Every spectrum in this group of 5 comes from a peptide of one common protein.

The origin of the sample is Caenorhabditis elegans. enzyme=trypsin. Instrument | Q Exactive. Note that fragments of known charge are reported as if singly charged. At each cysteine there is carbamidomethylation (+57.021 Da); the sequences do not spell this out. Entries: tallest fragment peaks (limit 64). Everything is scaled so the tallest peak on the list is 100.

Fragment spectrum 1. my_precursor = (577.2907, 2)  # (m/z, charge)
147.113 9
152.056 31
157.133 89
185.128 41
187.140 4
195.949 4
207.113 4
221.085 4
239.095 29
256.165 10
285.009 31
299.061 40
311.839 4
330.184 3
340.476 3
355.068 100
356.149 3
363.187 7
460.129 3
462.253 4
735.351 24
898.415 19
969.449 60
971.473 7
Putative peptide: AIAYTGDVTDK
Assignment confidence: 99%
Fragment annotation: [(157.13, "a2"), (969.45, "y9"), (185.13, "b2"), (735.35, "y7"), (898.42, "y8"), (256.17, "b3"), (147.11, "y1"), (363.19, "y3"), (462.25, "y4")]

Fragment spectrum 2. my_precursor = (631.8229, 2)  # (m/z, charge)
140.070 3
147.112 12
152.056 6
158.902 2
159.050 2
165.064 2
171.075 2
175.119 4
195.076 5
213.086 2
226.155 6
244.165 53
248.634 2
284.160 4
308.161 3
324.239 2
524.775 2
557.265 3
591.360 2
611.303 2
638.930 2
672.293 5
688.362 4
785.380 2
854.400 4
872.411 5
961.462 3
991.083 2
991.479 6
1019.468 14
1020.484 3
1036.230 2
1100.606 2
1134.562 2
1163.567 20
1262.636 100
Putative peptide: VDRADDLSFPK
Assignment confidence: 99%
Fragment annotation: [(1262.64, "parent"), (244.17, "y2"), (1163.57, "y10"), (1019.47, "b9"), (147.11, "y1"), (226.16, "y2-H2O"), (991.48, "a9"), (672.29, "b6"), (872.41, "b8"), (854.40, "b8-H2O"), (688.36, "y6-H2O"), (557.27, "b5"), (524.78, "y9++"), (785.38, "b7")]

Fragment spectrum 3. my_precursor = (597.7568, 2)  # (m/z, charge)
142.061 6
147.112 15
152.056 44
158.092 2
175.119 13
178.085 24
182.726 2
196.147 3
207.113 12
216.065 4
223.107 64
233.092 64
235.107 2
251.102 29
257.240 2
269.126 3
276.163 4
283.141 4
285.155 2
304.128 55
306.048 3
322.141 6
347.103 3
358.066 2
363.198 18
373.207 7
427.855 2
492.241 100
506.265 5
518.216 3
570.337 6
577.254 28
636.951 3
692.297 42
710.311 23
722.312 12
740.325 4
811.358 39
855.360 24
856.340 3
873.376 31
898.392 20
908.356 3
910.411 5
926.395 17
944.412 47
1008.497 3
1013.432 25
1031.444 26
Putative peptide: YSAYW[Dioxidation]ESTR
Assignment confidence: 90%
Fragment annotation: [(492.24, "y4"), (223.11, "a2"), (233.09, "b2-H2O"), (304.13, "b3-H2O"), (944.41, "y7"), (692.30, "y5-H2O"), (873.38, "y6"), (251.10, "b2"), (1031.44, "y8"), (1013.43, "y8-H2O"), (855.36, "y6-H2O"), (710.31, "y5"), (363.20, "y3"), (926.40, "y7-H2O"), (175.12, "y1"), (207.11, "internal AY-CO"), (322.14, "b3"), (856.34, "y6-NH3"), (158.09, "y1-NH3"), (235.11, "internal AY")]

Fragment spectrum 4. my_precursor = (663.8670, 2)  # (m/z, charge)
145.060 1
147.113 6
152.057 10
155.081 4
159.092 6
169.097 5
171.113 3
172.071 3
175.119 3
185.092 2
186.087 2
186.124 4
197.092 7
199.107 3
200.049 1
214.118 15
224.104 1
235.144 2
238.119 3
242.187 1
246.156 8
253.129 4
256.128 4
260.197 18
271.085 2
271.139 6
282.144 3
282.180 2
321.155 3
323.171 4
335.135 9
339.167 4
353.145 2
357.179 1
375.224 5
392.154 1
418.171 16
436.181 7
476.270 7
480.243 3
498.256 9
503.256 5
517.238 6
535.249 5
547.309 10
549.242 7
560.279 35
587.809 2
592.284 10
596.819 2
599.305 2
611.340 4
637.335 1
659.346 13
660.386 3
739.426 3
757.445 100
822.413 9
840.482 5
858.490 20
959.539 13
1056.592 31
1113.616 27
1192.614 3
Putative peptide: VNGPTTPLATDLK
Assignment confidence: 99%
Fragment annotation: [(757.45, "y7"), (1056.59, "y10"), (1113.62, "y11"), (858.49, "y8"), (260.20, "y2"), (214.12, "b2"), (959.54, "y9"), (547.31, "y5"), (498.26, "internal PLATD"), (476.27, "y4"), (197.09, "b2-NH3"), (147.11, "y1"), (271.14, "b3"), (375.22, "y3"), (840.48, "y8-H2O"), (253.13, "b3-H2O"), (256.13, "internal GPT"), (186.12, "a2"), (611.34, "internal PLATDL"), (155.08, "internal GP"), (172.07, "internal NG"), (660.39, "y6"), (171.11, "internal PT-CO"), (199.11, "internal PT"), (238.12, "internal GPT-H2O"), (282.18, "internal PLA"), (242.19, "y2-H2O"), (357.18, "internal GPTT")]

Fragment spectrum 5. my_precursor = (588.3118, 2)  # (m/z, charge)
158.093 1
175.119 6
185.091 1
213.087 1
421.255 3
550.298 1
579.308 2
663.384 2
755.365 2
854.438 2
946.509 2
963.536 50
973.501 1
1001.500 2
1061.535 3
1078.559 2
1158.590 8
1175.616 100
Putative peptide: PDSGRIEVFR
Assignment confidence: 99%
Fragment annotation: [(1175.62, "parent"), (963.54, "y8"), (175.12, "y1"), (421.26, "y3"), (1061.54, "y9-NH3"), (663.38, "y5"), (755.37, "b7"), (946.51, "y8-NH3"), (1001.50, "b9"), (854.44, "b8"), (579.31, "parent-H2O++"), (1078.56, "y9"), (213.09, "b2"), (550.30, "y4"), (185.09, "a2"), (158.09, "y1-NH3")]

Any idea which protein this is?
Pyruvate carboxylase 1 (pyc-1, O17732).

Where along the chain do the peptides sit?
PDSGRIEVFR (384-393), VNGPTTPLATDLK (504-516), AIAYTGDVTDK (699-709), YSAYWESTR (830-838), VDRADDLSFPK (928-938).

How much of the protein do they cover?
54 out of 1175 residues (5%).